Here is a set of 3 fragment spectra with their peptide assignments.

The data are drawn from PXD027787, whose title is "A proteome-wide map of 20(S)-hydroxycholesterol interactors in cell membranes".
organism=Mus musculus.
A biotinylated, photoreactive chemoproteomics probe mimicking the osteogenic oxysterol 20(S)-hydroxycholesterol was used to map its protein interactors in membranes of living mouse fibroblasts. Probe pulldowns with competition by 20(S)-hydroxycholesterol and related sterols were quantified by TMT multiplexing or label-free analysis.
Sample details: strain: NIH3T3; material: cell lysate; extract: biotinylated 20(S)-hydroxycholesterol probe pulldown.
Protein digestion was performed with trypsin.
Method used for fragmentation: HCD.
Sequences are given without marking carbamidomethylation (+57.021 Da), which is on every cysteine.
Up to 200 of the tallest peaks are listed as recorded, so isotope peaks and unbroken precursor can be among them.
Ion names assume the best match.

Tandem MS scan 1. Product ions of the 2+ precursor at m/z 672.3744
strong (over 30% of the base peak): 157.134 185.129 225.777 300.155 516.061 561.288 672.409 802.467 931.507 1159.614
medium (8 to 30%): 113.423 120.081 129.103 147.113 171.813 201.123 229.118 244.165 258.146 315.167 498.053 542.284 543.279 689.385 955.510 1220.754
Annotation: 147.113 y1; 561.288 y5; 689.385 y6; 802.467 y7; 931.507 y8; 1159.614 y10; 185.129 b2; 300.155 b3; 542.284 b5; 955.510 b9; 129.103 y1-H2O; 258.146 y2-H2O; 543.279 y5-H2O; 157.134 a2; 201.123 LD-CO internal; 229.118 LD internal
Candidate: ALDLELKGDIEK, 99%
Monoisotopic mass: 1342.7344 Da; Share of listed intensity explained: 70%; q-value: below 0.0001; Protein match: Annexin A1 (Anxa1, P10107); Taxon: Mus musculus

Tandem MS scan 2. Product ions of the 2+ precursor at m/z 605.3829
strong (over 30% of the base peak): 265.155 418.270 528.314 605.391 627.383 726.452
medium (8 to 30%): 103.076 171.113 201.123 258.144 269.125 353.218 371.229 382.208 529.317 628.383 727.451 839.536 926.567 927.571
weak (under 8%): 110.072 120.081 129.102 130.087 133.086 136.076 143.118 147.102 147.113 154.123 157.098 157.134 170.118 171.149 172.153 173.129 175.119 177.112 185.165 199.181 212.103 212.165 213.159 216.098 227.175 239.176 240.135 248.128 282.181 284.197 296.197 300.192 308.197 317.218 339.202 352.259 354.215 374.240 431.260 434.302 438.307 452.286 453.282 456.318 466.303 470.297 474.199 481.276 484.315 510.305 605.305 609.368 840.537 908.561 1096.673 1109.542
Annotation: 147.113 y1; 317.218 y3; 374.240 y4; 431.260 y5; 528.314 y6; 627.383 y7; 726.452 y8; 839.536 y9; 926.567 y10; 1096.673 y12; 171.113 b2; 284.197 b3; 371.229 b4; 484.315 b5; 129.102 y1-H2O; 130.087 y1-NH3; 300.192 y3-NH3; 908.561 y10-H2O; 353.218 b4-H2O; 466.303 b5-H2O; 143.118 a2; 456.318 a5; 173.129 LS-CO internal; 185.165 LV-CO internal; 201.123 LS internal; 212.103 PGG internal; 213.159 LV internal; 240.135 GLS-H2O internal; 258.144 GLS internal; 269.125 PGGG internal; 296.197 VVP internal; 382.208 PGGGI internal; 529.317 y6 isotope; 628.383 y7 isotope; 727.451 y8 isotope; 840.537 y9 isotope; 927.571 y10 isotope
Candidate: LGLSLVVPGGGIK, 99%
Monoisotopic mass: 1208.7493 Da; Share of listed intensity explained: 62%; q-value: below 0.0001; Protein match: Gamma-soluble NSF attachment protein (Napg, Q9CWZ7); Taxon: Mus musculus

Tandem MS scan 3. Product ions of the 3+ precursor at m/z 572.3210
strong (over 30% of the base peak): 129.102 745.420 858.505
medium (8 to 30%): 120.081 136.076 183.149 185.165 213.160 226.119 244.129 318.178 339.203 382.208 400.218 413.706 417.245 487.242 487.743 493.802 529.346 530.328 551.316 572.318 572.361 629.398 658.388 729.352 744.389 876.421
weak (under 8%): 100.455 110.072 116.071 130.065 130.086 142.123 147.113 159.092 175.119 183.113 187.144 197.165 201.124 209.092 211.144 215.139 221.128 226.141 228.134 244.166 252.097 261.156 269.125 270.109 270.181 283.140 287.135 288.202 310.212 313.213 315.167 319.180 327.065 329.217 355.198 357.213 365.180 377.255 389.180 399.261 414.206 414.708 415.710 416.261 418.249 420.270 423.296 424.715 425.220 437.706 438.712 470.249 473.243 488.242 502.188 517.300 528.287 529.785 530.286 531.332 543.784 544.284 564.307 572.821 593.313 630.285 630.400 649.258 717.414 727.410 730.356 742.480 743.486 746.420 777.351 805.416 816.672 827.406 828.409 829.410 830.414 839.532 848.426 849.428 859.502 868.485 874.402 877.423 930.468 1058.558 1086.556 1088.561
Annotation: 147.113 y1; 261.156 y2; 318.178 y3; 417.245 y4; 530.328 y5; 629.398 y6; 742.480 y7; 839.532 y8; 420.270 y8++; 493.802 y9++; 551.316 y10++; 744.389 y13++; 729.352 b6; 365.180 b6++; 876.421 b7; 487.242 b8++; 1086.556 b9; 543.784 b9++; 593.313 b10++; 129.102 y1-H2O; 130.086 y1-NH3; 244.129 y2-NH3; 400.218 y4-NH3; 211.144 b2-NH3; 848.426 a7; 1058.558 a9; 572.318 precursor+++; 270.181 LVG internal; 310.212 PIV internal; 423.296 PIVL internal; 502.188 DRDD internal; 120.081 immonium F; 319.180 y3 isotope; 418.249 y4 isotope; 487.743 b8++ isotope; 488.242 b8++ 2nd isotope; 531.332 y5 isotope; 544.284 b9++ isotope; 630.400 y6 isotope; 730.356 b6 isotope; 743.486 y7 isotope; 849.428 a7 isotope; 877.423 b7 isotope
Candidate: VKDRDDFPIVLVGNK, 99%
Monoisotopic mass: 1713.9414 Da; Share of listed intensity explained: 45%; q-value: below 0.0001; Protein match: Ras-related protein R-Ras (Rras, P10833); Taxon: Mus musculus